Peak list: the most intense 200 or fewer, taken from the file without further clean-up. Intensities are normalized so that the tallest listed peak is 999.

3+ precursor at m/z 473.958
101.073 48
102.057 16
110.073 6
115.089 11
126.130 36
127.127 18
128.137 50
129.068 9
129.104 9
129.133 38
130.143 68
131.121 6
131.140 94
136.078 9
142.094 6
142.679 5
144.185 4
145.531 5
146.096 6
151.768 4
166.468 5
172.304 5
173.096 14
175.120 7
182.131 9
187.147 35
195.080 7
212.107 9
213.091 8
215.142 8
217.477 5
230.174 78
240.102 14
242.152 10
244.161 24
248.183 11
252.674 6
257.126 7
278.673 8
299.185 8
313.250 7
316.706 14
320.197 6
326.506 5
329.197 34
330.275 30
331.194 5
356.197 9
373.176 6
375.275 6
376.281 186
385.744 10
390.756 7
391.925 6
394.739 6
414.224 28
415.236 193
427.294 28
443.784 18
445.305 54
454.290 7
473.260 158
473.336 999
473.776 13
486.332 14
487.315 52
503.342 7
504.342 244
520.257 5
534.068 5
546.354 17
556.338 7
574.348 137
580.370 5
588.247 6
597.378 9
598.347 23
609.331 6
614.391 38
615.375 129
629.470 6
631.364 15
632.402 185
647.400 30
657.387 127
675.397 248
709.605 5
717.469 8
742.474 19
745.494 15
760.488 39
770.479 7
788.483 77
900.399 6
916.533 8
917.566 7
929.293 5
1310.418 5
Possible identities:
#1 K[+229.1629]SETLQQK[+229.1629] (90%)
Mods: a TMT 6/10/11-plex tag on K1 and a TMT 6/10/11-plex tag on K8 | Elemental formula: C56[13C]8H112N14[15N]2O19 | Theoretical neutral mass: 1418.8499 Da | Matched intensity: 56% | Bond coverage: 6 of 7
Matched peaks:
mz,ion
675.397,b4
504.342,y2
376.281,y1
632.402,y3
574.348,b3
615.375,y3-NH3
657.387,b4-H2O
131.140,tag reporter
230.174,whole tag
788.483,b5
130.143,tag reporter
445.305,b2
487.315,y2-NH3
128.137,tag reporter
101.073,immonium Q
760.488,a5
614.391,y3-H2O
129.133,tag reporter
126.130,tag reporter
187.147,int. TL-CO
329.197,b4-H2O++
330.275,a1
647.400,a4
427.294,b2-H2O
244.161,y2-NH3++
127.127,tag reporter
546.354,a3
102.057,immonium E
745.494,y4
316.706,y3++
486.332,y2-H2O
385.744,b5-H2O++
242.152,int. LQ
215.142,int. TL
278.673,b3-H2O++
556.338,b3-H2O
770.479,b5-H2O
257.126,int. QQ
252.674,y2++

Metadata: Species of origin: Mus musculus. Sample details: material: brain myelin; mixed conditions: wild type and FA2H knockout at 6, 13 and 17 months. The proteins were cleaved with trypsin. The spectra were recorded on LTQ Orbitrap Velos. The software merged each recognised isotope cluster into one peak at charge 1.